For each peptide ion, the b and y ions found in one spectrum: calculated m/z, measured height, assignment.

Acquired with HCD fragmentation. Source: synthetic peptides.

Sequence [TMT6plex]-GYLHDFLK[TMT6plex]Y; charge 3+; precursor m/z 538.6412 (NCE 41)
182.0812	1	y1
287.1917	11	b1
350.7026	15	b4^2+
408.2161	46	b5^2+
450.2550	71	b2
481.7503	3	b6^2+
539.3391	37	y2
563.3391	100	b3
652.4232	17	y3
700.3979	3	b4
799.4915	16	y4
815.4249	7	b5
914.5185	12	y5
962.4933	1	b6

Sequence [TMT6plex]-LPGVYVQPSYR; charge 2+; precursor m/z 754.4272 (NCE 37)
175.1190	24	y1
338.1823	3	y2
343.2543	57	b1
497.3285	4	b3
522.2671	17	y4
583.3036	2	y10^2+
596.3969	11	b4
650.3256	6	y5
749.3940	8	y6
759.4603	14	b5
858.5287	6	b6
912.4574	10	y7
986.5872	6	b7
1011.5258	3	y8
1068.5472	8	y9
1165.6000	100	y10

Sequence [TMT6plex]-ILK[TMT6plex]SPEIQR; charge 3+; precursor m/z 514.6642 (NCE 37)
175.1190	34	y1
303.1775	3	y2
343.2543	16	b1
407.3018	12	b3^2+
416.2616	17	y3
450.8178	26	b4^2+
456.3383	9	b2
499.3441	2	b5^2+
543.8271	7	y7^2+
545.3042	2	y4
563.8654	100	b6^2+
600.3691	28	y8^2+
620.4075	18	b7^2+
642.3569	15	y5
684.4368	22	b8^2+
729.3890	13	y6
1086.6469	2	y7
1126.7236	2	b6
1199.7310	1	y8

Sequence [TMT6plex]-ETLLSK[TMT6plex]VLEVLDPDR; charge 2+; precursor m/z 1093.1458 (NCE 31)
175.1190	28	y1
359.2128	6	b1
387.1987	100	y3
460.2605	6	b2
502.2256	2	y4
573.3445	8	b3
615.3097	1	y5
671.9391	1	b8^2+
686.4286	6	b4
714.3781	4	y6
736.4604	5	b9^2+
750.4352	2	y11^2+
773.4606	2	b5
785.9946	5	b10^2+
842.5367	3	b11^2+
843.4207	2	y7
863.5192	1	y13^2+
900.0502	12	b12^2+
914.0431	3	y14^2+
956.5048	2	y8
1006.0900	2	b14^2+
1055.5731	2	y9

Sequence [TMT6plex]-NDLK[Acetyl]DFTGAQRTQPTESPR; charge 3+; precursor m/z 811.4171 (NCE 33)
175.1190	10	y1
272.1717	8	y2
343.6770	2	y6^2+
344.2131	9	b1
359.2037	30	y3
371.7185	2	b4^2+
429.2319	3	b5^2+
458.2302	1	y8^2+
459.2401	31	b2
488.2463	3	y4
502.7661	2	b6^2+
536.2807	2	y9^2+
553.2900	3	b7^2+
572.3242	8	b3
664.3393	2	y12^2+
686.3468	18	y6
714.8631	3	y13^2+
742.4297	12	b4
759.3991	7	b11^2+
788.3973	100	y14^2+
809.9230	4	b12^2+
814.4053	5	y7
845.9108	6	y15^2+
857.4566	45	b5
873.9523	13	b13^2+
915.4531	9	y8
930.9636	5	y16^2+
973.0025	4	b15^2+
987.5056	17	y17^2+
1004.5250	5	b6
1037.5238	19	b16^2+
1045.0190	5	y18^2+
1081.0398	8	b17^2+
1129.5662	5	b18^2+
1162.5941	2	b8
1233.6312	2	b9

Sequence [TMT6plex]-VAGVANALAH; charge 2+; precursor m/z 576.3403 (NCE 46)
156.0768	100	y1
227.1139	28	y2
329.2386	18	b1
340.1979	2	y3
400.2757	12	b2
457.2972	27	b3
556.3656	43	b4
627.4027	37	b5
741.4457	51	b6
812.4828	31	b7
925.5668	6	b8
996.6039	1	b9